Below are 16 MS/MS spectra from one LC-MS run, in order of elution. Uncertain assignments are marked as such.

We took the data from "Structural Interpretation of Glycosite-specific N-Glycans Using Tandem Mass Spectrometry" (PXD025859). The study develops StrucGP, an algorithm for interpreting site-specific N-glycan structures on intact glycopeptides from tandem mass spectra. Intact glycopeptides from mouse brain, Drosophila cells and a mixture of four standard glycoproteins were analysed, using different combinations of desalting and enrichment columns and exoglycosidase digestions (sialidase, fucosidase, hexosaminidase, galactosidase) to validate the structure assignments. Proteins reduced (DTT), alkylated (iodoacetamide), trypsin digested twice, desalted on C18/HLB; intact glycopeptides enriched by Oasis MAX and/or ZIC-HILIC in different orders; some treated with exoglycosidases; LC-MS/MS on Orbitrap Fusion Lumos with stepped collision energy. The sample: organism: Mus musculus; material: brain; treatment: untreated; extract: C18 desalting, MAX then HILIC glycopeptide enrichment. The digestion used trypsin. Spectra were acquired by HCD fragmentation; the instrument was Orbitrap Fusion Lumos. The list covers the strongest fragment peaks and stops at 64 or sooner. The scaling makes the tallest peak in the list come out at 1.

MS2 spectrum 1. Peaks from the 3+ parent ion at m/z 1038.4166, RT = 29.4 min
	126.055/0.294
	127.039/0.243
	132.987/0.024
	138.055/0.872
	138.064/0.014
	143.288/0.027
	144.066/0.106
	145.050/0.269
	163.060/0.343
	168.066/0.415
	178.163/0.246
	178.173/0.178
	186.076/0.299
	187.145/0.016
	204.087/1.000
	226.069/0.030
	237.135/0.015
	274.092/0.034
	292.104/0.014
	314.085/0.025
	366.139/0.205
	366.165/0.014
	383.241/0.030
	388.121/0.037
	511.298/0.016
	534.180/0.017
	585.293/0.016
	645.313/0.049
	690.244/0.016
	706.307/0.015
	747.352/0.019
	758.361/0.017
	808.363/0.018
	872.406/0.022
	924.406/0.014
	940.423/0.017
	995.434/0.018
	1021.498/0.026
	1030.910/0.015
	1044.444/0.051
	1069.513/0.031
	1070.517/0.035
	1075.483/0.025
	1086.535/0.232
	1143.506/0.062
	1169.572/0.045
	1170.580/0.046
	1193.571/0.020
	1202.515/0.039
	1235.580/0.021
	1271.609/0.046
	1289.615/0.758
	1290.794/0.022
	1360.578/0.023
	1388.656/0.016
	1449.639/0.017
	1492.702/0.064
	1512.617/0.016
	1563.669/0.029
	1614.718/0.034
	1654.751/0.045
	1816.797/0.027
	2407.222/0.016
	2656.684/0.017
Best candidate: TLNC[Carbamidomethyl]SGAHVK with an N-glycan of about 2027 Da, composition not settled (fairly confident)
Peak annotations: 383.241: y3, 511.298: y5, 758.361: y7, 872.406: y8, 940.423: b9, 187.145: a2, 138.055: HexNAc fragment, 144.066: HexNAc fragment, 168.066: HexNAc-2H2O, 186.076: HexNAc-H2O, 204.087: HexNAc, 366.139: HexHexNAc, 645.313: Y1 2+, 1086.535: Y0, 1289.615: Y1, 1492.702: Y2, 1654.751: Y3, 1816.797: Y4, 237.135: internal HV

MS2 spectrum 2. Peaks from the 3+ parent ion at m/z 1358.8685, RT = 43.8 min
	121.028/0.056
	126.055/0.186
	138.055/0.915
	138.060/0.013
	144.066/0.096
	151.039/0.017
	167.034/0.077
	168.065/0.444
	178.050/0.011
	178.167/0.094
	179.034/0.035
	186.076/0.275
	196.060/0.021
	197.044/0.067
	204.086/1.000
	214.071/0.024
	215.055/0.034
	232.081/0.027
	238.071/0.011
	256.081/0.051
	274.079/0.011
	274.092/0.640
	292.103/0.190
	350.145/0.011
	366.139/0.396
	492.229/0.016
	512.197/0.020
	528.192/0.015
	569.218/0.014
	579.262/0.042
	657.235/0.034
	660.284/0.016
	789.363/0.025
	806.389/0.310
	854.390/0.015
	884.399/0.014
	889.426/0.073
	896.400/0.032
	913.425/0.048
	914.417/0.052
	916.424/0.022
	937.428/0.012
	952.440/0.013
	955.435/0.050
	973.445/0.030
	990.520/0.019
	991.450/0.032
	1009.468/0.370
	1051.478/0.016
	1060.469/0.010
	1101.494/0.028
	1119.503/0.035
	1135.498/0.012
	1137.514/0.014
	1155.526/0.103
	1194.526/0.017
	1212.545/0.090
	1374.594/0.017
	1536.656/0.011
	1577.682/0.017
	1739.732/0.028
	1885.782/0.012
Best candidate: NISSEEK with an N-glycan of about 3268 Da, composition not settled (fairly confident)
Peak annotations: 492.229: y4, 579.262: y5, 660.284: b6, 138.055: HexNAc fragment, 144.066: HexNAc fragment, 168.065: HexNAc-2H2O, 186.076: HexNAc-H2O, 204.086: HexNAc, 274.092: NeuAc-H2O, 292.103: NeuAc, 366.139: HexHexNAc, 512.197: HexHexNAcFuc, 528.192: Hex2HexNAc, 657.235: HexHexNAcNeuAc, 806.389: Y0, 1009.468: Y1, 1155.526: Y1+Fuc, 1212.545: Y2, 1374.594: Y3, 1536.656: Y4

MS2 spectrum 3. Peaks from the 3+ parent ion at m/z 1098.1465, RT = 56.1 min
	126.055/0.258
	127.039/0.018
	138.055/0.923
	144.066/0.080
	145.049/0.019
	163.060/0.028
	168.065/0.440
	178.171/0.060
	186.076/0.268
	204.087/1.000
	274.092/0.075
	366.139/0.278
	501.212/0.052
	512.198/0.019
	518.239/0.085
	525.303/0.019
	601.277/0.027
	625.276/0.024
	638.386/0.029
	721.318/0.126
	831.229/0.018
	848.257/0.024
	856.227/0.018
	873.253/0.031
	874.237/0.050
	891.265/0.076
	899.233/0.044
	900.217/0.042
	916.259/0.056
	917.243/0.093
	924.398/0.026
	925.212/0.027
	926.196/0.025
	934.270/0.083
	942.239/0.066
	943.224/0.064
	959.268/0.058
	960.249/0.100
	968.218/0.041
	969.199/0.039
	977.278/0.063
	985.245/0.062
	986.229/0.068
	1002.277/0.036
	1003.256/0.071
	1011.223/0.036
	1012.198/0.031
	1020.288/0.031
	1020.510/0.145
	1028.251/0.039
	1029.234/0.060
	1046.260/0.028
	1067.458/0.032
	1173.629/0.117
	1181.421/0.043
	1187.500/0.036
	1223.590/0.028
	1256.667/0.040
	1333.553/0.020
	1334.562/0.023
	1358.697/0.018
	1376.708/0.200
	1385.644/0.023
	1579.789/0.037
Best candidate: not identified

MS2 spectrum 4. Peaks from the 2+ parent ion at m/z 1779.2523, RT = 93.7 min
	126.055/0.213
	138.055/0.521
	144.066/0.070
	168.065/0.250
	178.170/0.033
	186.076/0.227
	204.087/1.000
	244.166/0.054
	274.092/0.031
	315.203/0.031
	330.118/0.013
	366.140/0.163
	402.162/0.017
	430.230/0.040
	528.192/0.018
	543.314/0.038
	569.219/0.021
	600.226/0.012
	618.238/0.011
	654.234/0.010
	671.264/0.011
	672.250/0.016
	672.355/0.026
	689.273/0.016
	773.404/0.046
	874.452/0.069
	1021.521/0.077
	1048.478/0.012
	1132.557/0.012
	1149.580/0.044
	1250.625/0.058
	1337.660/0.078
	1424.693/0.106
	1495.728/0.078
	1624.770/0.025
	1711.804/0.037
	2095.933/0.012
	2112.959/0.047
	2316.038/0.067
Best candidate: GTNESEASSTQFTTEIDAPK carrying about 1445 Da of N-glycan of unsettled composition (fairly confident)
Peak annotations: 244.166: y2, 315.203: y3, 430.230: y4, 543.314: y5, 672.355: y6, 773.404: y7, 874.452: y8, 1021.521: y9, 1149.580: y10, 1250.625: y11, 1337.660: y12, 1424.693: y13, 1495.728: y14, 1624.770: y15, 1711.804: y16, 402.162: b4, 618.238: b6, 689.273: b7, 1132.557: y10-NH3, 600.226: b6-H2O, 671.264: b7-H2O, 672.250: b7-NH3, 138.055: HexNAc fragment, 144.066: HexNAc fragment, 168.065: HexNAc-2H2O, 186.076: HexNAc-H2O, 204.087: HexNAc, 366.140: HexHexNAc, 528.192: Hex2HexNAc, 2112.959: Y0, 2316.038: Y1

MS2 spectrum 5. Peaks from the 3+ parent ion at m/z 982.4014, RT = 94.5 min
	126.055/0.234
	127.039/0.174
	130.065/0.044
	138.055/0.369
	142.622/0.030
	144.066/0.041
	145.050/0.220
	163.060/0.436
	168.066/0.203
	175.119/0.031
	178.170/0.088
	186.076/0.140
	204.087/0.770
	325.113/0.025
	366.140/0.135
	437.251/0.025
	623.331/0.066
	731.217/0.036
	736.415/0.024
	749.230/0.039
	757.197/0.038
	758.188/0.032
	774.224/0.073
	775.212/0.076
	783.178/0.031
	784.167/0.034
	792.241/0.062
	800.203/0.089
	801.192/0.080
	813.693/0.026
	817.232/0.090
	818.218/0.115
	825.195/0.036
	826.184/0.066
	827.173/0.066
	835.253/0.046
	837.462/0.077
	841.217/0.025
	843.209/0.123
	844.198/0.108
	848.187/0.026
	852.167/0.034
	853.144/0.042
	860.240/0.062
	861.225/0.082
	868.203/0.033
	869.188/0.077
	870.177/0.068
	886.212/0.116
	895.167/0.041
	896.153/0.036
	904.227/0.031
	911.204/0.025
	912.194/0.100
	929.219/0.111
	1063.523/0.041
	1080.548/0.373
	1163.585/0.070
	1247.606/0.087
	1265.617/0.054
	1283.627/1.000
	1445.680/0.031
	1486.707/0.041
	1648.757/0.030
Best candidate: N[Glycan:HexNAc2Hex9]ETIWYVR (fairly confident)
Molecular formula: C120H189N15O69
Bond coverage: 5 of 7
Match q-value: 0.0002
Order taken from the database: N1-E2, Y6-V7
Peak annotations: 175.119: y1, 437.251: y3, 623.331: y4, 736.415: y5, 837.462: y6, 138.055: HexNAc fragment, 144.066: HexNAc fragment, 168.066: HexNAc-2H2O, 186.076: HexNAc-H2O, 204.087: HexNAc, 366.140: HexHexNAc, 1080.548: Y0, 1283.627: Y1, 1486.707: Y2, 1648.757: Y3

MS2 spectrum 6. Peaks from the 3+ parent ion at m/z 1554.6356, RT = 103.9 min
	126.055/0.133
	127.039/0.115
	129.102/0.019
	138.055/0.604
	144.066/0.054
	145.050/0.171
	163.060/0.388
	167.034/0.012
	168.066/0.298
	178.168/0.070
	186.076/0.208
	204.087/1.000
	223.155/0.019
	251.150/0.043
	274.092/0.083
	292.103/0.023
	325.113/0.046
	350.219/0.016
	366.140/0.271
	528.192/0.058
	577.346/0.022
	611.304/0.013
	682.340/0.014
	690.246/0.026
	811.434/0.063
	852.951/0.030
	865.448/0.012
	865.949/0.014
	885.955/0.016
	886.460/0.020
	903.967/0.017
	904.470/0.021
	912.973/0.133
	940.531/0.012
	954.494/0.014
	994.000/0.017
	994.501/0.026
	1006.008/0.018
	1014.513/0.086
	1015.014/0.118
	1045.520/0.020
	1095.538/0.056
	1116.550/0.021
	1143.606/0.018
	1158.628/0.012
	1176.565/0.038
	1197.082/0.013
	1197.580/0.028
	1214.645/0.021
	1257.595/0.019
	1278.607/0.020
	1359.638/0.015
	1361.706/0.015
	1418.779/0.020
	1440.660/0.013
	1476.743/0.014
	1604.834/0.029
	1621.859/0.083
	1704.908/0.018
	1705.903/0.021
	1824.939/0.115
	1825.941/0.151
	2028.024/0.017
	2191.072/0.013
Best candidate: HLVNISLYAFNK, glycosylated (about 3243 Da of glycan, composition uncertain) (fairly confident)
Peak annotations: 251.150: b2, 350.219: b3, 577.346: b5, 940.531: b8, 1158.628: b10, 129.102: y1-H2O, 223.155: a2, 138.055: HexNAc fragment, 144.066: HexNAc fragment, 168.066: HexNAc-2H2O, 186.076: HexNAc-H2O, 204.087: HexNAc, 274.092: NeuAc-H2O, 292.103: NeuAc, 366.140: HexHexNAc, 528.192: Hex2HexNAc, 811.434: Y1 2+, 912.973: Y2 2+, 994.000: Y3 2+, 1418.779: Y0, 1621.859: Y1, 1824.939: Y2, 994.501: Y3 2+ isotope, 1825.941: Y2 isotope

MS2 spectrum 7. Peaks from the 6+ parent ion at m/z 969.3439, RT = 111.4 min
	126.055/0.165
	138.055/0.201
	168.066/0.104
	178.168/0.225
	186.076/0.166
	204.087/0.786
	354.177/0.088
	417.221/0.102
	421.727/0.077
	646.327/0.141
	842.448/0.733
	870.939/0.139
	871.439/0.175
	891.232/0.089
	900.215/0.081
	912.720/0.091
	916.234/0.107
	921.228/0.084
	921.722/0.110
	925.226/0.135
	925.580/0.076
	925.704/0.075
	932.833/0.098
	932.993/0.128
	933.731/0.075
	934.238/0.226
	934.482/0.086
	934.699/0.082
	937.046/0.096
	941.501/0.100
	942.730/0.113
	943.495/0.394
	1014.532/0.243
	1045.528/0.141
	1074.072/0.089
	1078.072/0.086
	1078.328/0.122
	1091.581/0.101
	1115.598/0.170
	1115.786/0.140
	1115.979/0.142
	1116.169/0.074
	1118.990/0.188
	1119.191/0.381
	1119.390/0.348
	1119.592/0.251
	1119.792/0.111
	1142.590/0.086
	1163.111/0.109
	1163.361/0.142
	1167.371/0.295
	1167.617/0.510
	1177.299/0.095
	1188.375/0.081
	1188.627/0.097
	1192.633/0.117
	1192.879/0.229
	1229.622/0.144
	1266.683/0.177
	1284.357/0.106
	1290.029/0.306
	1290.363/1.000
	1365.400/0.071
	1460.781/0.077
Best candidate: no peptide assigned

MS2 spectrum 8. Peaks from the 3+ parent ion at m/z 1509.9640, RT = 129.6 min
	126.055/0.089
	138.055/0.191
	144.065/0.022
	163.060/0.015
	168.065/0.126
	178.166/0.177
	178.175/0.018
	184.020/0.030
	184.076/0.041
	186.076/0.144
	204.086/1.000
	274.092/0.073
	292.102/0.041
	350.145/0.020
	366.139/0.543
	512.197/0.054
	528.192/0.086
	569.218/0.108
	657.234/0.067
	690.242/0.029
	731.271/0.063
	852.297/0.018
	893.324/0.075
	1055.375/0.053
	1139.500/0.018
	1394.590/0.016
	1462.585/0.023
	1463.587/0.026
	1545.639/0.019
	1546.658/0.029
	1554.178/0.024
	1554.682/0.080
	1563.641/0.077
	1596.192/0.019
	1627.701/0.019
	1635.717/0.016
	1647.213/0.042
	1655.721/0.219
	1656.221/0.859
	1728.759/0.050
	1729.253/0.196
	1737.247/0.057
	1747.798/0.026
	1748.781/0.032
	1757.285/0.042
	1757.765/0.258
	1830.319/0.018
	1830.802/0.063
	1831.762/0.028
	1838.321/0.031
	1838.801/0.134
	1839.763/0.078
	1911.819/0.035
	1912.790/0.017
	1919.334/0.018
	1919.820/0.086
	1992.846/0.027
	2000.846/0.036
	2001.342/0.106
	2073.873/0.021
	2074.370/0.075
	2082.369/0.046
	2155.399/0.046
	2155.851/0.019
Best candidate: unknown

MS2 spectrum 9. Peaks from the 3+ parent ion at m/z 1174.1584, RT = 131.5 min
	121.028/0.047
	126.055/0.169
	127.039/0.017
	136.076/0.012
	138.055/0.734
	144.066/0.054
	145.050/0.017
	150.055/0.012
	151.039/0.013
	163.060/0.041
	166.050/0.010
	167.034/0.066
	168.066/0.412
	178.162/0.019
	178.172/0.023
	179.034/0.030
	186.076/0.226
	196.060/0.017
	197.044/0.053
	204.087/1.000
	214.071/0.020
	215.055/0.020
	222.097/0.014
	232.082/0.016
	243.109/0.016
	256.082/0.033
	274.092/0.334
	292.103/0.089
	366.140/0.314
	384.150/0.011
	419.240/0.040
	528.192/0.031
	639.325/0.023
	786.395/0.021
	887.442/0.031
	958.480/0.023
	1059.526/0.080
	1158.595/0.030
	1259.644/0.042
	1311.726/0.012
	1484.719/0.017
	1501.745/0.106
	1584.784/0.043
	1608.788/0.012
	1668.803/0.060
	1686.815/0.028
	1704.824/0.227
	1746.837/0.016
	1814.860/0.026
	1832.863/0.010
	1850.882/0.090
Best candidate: N[Glycan:HexNAc3Hex6Fuc1NeuAc1]QTVTATFGYPFR (fairly confident)
Molecular formula: C146H226N22O77
Bond coverage: 8 of 12
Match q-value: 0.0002
Source protein: Synaptophysin-like protein 1 (Sypl1, O09117)
Order taken from the database: N1-Q2, G9-Y10, P11-R13
Peak annotations: 419.240: y3, 639.325: y5, 786.395: y6, 887.442: y7, 958.480: y8, 1059.526: y9, 1158.595: y10, 1259.644: y11, 243.109: b2, 138.055: HexNAc fragment, 144.066: HexNAc fragment, 168.066: HexNAc-2H2O, 186.076: HexNAc-H2O, 204.087: HexNAc, 274.092: NeuAc-H2O, 292.103: NeuAc, 366.140: HexHexNAc, 528.192: Hex2HexNAc, 1501.745: Y0, 1704.824: Y1, 1850.882: Y1+Fuc, 136.076: Imm-Y

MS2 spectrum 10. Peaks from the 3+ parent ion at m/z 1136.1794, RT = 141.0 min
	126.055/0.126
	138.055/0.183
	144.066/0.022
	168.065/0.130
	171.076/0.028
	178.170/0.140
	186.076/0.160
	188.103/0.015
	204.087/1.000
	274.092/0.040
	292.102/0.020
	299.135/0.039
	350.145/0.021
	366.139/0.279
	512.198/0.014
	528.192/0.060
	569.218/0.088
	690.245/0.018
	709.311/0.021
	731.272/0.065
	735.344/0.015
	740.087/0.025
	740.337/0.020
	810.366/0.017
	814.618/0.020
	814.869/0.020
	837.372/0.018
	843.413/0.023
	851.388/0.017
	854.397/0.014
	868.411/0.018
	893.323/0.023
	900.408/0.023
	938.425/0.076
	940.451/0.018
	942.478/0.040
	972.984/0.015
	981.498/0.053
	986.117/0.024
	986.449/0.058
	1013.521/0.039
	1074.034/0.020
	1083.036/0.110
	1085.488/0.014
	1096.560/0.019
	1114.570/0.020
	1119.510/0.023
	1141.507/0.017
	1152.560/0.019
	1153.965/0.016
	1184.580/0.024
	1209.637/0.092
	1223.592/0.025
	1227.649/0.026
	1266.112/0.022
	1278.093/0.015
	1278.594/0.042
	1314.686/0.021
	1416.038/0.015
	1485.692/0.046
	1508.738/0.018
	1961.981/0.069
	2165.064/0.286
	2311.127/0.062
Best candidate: DVTVIEGEVATISC[Carbamidomethyl]QVNK plus an N-glycan near 1445 Da; its composition is open (fairly confident)
Peak annotations: 735.344: y6, 843.413: b8, 942.478: b9, 1013.521: b10, 1114.570: b11, 1227.649: b12, 1314.686: b13, 1096.560: b11-H2O, 1209.637: b12-H2O, 138.055: HexNAc fragment, 144.066: HexNAc fragment, 168.065: HexNAc-2H2O, 186.076: HexNAc-H2O, 204.087: HexNAc, 366.139: HexHexNAc, 512.198: HexHexNAcFuc, 528.192: Hex2HexNAc, 981.498: Y0 2+, 1083.036: Y1 2+, 1184.580: Y2 2+, 1961.981: Y0, 2165.064: Y1, 2311.127: Y1+Fuc

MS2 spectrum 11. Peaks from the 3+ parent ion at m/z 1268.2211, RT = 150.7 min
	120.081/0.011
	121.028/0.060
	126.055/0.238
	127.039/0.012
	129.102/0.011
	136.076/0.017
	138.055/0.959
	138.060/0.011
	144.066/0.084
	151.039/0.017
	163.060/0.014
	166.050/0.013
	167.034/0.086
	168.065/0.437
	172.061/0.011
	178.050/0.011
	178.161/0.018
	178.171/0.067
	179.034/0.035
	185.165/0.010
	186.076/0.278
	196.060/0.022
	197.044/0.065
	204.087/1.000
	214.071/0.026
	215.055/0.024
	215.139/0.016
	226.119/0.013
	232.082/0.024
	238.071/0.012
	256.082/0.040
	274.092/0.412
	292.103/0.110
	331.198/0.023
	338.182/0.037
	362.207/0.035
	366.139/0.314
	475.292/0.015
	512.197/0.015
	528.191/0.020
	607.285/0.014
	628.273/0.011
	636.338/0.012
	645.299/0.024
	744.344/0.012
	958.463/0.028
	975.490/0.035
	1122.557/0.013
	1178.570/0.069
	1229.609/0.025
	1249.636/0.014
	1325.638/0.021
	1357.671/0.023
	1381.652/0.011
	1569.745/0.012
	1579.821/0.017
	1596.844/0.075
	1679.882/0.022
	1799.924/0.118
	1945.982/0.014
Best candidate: TLFLFPNQTGFPSK plus an N-glycan near 2206 Da; its composition is open (fairly confident)
Peak annotations: 331.198: y3, 636.338: y6, 975.490: y9, 1122.557: y10, 215.139: b2, 362.207: b3, 475.292: b4, 129.102: y1-H2O, 958.463: y9-NH3, 1249.636: b11-NH3, 138.055: HexNAc fragment, 144.066: HexNAc fragment, 168.065: HexNAc-2H2O, 186.076: HexNAc-H2O, 204.087: HexNAc, 274.092: NeuAc-H2O, 292.103: NeuAc, 366.139: HexHexNAc, 512.197: HexHexNAcFuc, 528.191: Hex2HexNAc, 1596.844: Y0, 1799.924: Y1, 1945.982: Y1+Fuc, 645.299: internal PNQTGF, 120.081: Imm-F

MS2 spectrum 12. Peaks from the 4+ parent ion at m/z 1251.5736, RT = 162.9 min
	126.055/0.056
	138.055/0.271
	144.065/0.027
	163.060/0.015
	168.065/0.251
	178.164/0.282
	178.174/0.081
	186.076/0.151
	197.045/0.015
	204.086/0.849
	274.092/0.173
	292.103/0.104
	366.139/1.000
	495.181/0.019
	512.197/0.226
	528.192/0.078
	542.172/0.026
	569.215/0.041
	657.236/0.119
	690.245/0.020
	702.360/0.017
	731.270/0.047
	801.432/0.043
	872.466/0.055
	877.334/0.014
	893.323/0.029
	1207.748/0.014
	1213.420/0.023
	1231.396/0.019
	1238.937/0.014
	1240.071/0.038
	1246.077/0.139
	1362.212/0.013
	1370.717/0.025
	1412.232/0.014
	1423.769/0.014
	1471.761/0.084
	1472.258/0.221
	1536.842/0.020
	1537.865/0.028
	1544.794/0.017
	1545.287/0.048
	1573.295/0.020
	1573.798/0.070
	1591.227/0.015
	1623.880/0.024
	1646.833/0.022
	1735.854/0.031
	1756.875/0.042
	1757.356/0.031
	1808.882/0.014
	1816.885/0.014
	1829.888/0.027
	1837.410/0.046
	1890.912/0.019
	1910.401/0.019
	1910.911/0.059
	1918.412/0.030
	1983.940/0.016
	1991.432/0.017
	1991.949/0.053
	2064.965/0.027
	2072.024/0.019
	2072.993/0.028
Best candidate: AAPYWIVAPQNLVLSPGEN[Glycan:HexNAc5Hex5Fuc1NeuAc1]GTLIC[Carbamidomethyl]R picked at isotope +1 (fairly confident)
Molecular formula: C211H337N39O97S
Bond coverage: 6 of 24
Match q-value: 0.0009
Source protein: Neuronal cell adhesion molecule (Nrcam, Q810U4)
Order taken from the database: A1-I6, P9-V13, P16-R25
Peak annotations: 702.360: b6, 801.432: b7, 872.466: b8, 1423.769: b13, 1536.842: b14, 1623.880: b15, 138.055: HexNAc fragment, 144.065: HexNAc fragment, 168.065: HexNAc-2H2O, 186.076: HexNAc-H2O, 204.086: HexNAc, 274.092: NeuAc-H2O, 292.103: NeuAc, 366.139: HexHexNAc, 512.197: HexHexNAcFuc, 528.192: Hex2HexNAc, 657.236: HexHexNAcNeuAc, 1471.761: Y1 2+, 1544.794: Y1+Fuc 2+, 1573.295: Y2 2+, 1472.258: Y1 2+ isotope, 1545.287: Y1+Fuc 2+ isotope, 1573.798: Y2 2+ isotope

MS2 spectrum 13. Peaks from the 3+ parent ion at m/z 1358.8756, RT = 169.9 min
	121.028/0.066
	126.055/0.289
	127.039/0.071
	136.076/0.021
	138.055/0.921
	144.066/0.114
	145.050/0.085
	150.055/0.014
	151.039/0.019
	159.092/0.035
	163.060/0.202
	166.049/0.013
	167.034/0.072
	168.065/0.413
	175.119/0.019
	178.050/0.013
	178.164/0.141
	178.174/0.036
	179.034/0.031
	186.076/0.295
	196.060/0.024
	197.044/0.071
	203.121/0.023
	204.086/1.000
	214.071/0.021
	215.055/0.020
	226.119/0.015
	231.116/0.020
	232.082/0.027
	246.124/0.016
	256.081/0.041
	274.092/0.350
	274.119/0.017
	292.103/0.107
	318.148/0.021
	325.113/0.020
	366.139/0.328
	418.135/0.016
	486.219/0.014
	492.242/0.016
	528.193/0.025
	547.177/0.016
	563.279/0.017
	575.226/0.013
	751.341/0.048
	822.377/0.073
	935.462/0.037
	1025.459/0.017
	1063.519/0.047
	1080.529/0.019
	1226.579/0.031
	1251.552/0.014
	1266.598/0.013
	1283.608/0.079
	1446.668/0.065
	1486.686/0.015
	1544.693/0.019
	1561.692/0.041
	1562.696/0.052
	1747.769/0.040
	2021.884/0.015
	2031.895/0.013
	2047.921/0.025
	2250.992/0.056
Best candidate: VMSWWDYGYQIAGMANR plus an N-glycan near 2027 Da; its composition is open (fairly confident)
Peak annotations: 175.119: y1, 246.124: y4 2+, 1080.529: y10, 1544.693: y13, 231.116: b2, 318.148: b3, 486.219: b4-H2O, 203.121: a2, 138.055: HexNAc fragment, 144.066: HexNAc fragment, 168.065: HexNAc-2H2O, 186.076: HexNAc-H2O, 204.086: HexNAc, 366.139: HexHexNAc, 528.193: Hex2HexNAc, 2047.921: Y0, 2250.992: Y1, 274.119: internal SW, 575.226: internal SWWD, 136.076: Imm-Y, 159.092: Imm-W

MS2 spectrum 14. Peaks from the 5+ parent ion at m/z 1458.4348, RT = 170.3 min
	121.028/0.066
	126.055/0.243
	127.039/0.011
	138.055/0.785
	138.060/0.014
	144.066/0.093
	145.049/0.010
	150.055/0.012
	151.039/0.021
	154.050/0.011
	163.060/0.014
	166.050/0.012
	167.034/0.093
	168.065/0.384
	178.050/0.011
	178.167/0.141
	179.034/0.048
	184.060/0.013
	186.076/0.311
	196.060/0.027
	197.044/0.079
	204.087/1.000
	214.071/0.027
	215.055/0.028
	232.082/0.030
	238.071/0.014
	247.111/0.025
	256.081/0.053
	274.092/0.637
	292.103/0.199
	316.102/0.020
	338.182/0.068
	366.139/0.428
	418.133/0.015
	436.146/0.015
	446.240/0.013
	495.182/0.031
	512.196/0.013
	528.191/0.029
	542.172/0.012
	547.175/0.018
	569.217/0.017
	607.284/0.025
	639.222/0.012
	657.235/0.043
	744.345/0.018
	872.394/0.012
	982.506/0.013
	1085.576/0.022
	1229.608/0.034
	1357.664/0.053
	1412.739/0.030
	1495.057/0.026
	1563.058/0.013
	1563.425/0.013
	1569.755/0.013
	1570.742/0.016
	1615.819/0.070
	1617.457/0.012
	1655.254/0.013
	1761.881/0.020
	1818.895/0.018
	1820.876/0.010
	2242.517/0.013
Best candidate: none found

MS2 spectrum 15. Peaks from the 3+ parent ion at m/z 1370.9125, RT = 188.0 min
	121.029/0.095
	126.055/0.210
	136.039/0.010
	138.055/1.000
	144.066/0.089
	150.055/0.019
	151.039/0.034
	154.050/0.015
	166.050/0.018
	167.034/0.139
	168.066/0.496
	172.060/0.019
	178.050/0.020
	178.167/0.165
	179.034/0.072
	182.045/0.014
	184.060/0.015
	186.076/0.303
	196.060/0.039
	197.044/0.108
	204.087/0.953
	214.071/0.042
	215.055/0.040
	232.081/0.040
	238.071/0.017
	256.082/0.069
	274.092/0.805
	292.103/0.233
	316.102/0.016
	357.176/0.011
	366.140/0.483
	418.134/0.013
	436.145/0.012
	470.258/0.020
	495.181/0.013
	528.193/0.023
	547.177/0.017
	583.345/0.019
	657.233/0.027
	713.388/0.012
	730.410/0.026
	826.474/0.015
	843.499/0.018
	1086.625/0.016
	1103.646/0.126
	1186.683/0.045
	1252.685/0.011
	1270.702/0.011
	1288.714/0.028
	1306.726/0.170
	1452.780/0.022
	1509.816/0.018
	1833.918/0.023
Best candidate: ELNILFLN[Glycan:HexNAc5Hex6Fuc1NeuAc3]K (fairly confident)
Molecular formula: C167H272N20O97
Bond coverage: 5 of 8
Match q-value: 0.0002
Order taken from the database: E1-N3, N8-K9
Peak annotations: 357.176: b3, 470.258: b4, 583.345: b5, 730.410: b6, 843.499: b7, 713.388: b6-NH3, 826.474: b7-NH3, 138.055: HexNAc fragment, 144.066: HexNAc fragment, 168.066: HexNAc-2H2O, 186.076: HexNAc-H2O, 204.087: HexNAc, 274.092: NeuAc-H2O, 292.103: NeuAc, 366.140: HexHexNAc, 528.193: Hex2HexNAc, 657.233: HexHexNAcNeuAc, 1103.646: Y0, 1306.726: Y1, 1452.780: Y1+Fuc, 1509.816: Y2, 1833.918: Y4

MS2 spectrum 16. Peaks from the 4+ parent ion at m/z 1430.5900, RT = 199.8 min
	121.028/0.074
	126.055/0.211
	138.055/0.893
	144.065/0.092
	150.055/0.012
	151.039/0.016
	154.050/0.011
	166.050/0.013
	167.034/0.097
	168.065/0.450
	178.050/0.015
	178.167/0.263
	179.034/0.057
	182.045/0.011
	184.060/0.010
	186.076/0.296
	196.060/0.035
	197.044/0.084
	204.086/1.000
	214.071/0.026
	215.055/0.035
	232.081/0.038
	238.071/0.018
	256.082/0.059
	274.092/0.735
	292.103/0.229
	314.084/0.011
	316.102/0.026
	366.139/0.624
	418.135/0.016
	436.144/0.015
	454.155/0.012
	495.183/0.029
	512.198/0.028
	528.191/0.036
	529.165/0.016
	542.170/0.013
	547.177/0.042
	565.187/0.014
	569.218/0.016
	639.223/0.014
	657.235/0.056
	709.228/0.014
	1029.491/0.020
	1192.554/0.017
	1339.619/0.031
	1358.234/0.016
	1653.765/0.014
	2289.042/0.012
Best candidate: unknown